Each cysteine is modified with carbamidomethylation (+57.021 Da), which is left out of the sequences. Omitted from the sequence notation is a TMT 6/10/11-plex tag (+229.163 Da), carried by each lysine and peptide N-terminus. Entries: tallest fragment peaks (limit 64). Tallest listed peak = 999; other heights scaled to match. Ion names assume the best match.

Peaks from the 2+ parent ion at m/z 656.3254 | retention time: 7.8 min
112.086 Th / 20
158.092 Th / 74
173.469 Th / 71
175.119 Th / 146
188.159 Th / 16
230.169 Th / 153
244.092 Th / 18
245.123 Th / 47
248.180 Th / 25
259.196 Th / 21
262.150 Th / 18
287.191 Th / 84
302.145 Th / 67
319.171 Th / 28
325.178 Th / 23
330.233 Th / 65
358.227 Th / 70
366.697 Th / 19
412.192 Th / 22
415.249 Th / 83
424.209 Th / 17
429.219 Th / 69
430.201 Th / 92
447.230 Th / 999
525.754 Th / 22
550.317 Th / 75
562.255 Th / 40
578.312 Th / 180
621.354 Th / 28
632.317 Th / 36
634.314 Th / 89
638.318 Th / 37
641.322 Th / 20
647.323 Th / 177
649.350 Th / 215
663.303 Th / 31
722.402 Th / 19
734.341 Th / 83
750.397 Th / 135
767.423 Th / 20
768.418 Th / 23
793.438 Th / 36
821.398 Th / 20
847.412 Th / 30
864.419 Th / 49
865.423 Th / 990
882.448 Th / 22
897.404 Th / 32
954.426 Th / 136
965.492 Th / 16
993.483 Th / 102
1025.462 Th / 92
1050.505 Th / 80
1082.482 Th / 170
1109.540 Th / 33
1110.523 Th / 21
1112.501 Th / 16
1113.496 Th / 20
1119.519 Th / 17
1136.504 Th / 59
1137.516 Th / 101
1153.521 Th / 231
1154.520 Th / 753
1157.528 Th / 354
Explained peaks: 175.119 [y1]; 262.150 [y2]; 319.171 [y3]; 447.230 [y4]; 562.255 [y5]; 663.303 [y6]; 734.341 [y7]; 897.404 [y8]; 954.426 [y9]; 1025.462 [y10]; 287.191 [b1]; 358.227 [b2]; 415.249 [b3]; 578.312 [b4]; 649.350 [b5]; 750.397 [b6]; 865.423 [b7]; 993.483 [b8]; 1050.505 [b9]; 158.092 [y1-NH3]; 245.123 [y2-NH3]; 302.145 [y3-NH3]; 429.219 [y4-H2O]; 430.201 [y4-NH3]; 847.412 [b7-H2O]; 1119.519 [b10-H2O]; 259.196 [a1]; 330.233 [a2]; 550.317 [a4]; 621.354 [a5]; 722.402 [a6]; 965.492 [a8]; 647.323 [precursor-H2O++]; 244.092 [internal DQ]; 112.086 [Imm-R-NH3]; 230.169 [tag ion]
Peptide: GAGYATDQGSR (prob. 99%)
Matched intensity: 66% | Bonds covered: 10 of 10 | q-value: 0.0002 | Measured neutral mass: 1310.636 Da | Order taken from the database: none

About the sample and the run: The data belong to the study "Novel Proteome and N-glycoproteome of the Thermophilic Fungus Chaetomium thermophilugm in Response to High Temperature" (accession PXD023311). Species: Thermochaetoides thermophila. Conditions of this sample: strain: CGMCC 3.17990; material: mycelium; medium: CCM medium; time: 3 days growth; temperature: 30, 50 and 55 °C mixed in one TMT set; fraction: 10. Protease for the digest: trypsin. Precursors were fragmented using HCD; instrument: Q Exactive Plus.